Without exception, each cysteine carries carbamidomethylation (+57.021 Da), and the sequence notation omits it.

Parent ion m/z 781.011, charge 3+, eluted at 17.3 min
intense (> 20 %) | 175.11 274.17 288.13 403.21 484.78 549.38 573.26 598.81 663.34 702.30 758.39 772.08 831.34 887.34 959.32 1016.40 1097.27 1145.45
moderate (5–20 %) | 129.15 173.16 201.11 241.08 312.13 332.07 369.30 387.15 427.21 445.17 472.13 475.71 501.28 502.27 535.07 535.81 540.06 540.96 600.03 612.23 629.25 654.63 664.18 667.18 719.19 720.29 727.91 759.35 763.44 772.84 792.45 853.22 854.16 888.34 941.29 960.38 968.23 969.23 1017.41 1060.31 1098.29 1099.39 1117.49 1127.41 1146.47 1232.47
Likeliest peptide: HRDEEADDEVEEEEQNIVR
ID confidence: 0.99
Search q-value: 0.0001
Protein's organism: Drosophila melanogaster
What each peak is:
175.11 → y1 +R
274.17 → y2 +V
387.15 → y3 +I
501.28 → y4 +N
629.25 → y5 +Q
758.39 → y6 +E
887.34 → y7 +E
1016.40 → y8 +E
1145.45 → y9 +E
573.26 → y9^2
667.18 → b5
853.22 → b7 +AD
427.21 → b7^2
968.23 → b8 +D
484.78 → b8^2
1097.27 → b9 +E
549.38 → b9^2
598.81 → b10^2 +V
663.34 → b11^2 +E
727.91 → b12^2 +E
792.45 → b13^2 +E
612.23 → y5-17
1127.41 → y9-18
759.35 → y6 isotope
854.16 → b7 isotope
969.23 → b8 isotope
1017.41 → y8 isotope
1098.29 → b9 isotope
1146.47 → y9 isotope

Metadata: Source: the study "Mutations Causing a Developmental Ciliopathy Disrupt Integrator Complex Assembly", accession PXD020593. Organisms in this study: Drosophila melanogaster and Homo sapiens. Recorded for this sample: strain: S2. Protein cleavage by trypsin. The instrument in this experiment was Orbitrap Fusion. Low-resolution MS/MS; allow 0.5 m/z on fragment masses.